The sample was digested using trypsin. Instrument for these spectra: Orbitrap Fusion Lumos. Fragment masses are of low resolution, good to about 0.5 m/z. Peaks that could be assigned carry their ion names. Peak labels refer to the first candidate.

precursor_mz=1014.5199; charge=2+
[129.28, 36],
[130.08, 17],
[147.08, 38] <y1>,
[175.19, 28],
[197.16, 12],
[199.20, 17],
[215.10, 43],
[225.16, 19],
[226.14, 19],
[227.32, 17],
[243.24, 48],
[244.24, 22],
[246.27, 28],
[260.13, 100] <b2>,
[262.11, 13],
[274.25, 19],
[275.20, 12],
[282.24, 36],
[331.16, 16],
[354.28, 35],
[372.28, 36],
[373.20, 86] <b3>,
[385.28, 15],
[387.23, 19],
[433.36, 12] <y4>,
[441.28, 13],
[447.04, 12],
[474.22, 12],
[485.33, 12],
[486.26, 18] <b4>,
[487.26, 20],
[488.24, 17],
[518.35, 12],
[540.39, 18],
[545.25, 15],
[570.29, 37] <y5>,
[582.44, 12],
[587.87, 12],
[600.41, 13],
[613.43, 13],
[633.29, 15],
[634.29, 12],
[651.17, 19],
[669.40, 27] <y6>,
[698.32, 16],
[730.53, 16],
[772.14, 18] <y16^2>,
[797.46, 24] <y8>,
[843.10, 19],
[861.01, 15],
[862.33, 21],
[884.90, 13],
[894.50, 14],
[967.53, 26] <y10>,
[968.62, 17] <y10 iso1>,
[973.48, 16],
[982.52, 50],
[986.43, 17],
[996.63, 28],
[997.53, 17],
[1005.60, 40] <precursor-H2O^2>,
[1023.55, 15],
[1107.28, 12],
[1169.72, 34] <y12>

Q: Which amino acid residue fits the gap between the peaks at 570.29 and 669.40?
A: Gap: 99.11 | Match: valine (V) | Residue mass: 99.07

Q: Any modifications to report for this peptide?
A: Yes, this peptide carries carbamidomethylation on C2 and carbamidomethylation on C6.

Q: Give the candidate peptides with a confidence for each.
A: VC(+57.02)LLGC(+57.02)GVTTGIGAVHNTAK
Probability: 0.99

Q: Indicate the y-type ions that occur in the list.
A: y1, y4, y5, y6, y8, y10, y12 and y16.

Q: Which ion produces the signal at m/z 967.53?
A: You are looking at y10 at m/z 967.53, which corresponds to the last 10 residues (GIGAVHNTAK), charge 1+.

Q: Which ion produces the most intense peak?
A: The m/z 260.13 peak is b2, meaning the first 2 residues (VC), charge 1+.